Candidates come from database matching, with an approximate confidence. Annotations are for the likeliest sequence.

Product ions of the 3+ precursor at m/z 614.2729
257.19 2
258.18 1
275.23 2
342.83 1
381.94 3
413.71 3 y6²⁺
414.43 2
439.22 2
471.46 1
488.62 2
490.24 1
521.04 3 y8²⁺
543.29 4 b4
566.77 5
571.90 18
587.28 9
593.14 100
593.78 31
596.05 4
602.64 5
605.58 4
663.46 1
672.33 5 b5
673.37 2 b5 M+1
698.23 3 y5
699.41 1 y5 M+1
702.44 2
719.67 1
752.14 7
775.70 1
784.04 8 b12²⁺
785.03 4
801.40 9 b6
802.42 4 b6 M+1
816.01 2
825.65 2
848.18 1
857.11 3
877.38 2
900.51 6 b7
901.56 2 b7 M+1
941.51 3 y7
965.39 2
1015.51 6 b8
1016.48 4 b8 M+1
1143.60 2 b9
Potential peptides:
  RQEEEEVDKM[Oxidation]M[Oxidation]EQK: confident, 99%
Elemental formula: C72H121N21O31S2
Monoisotopic mass: 1839.7979 Da
Share of listed intensity explained: 23%
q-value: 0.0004
Protein: G protein pathway suppressor 2 (GPS2, Q13227)
Position in protein: 30-43
Protein's organism: Homo sapiens

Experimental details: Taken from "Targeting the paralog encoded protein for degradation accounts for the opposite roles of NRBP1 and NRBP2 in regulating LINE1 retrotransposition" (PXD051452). Taxon: Homo sapiens. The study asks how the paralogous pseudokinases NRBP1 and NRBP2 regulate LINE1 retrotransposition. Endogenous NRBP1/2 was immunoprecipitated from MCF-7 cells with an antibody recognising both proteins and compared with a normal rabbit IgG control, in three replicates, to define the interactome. The sample: strain: MCF-7; material: cells; extract: immunoprecipitate, in-gel trypsin digest. Cleaved with trypsin. Expect fragment mass errors of up to 0.5 m/z.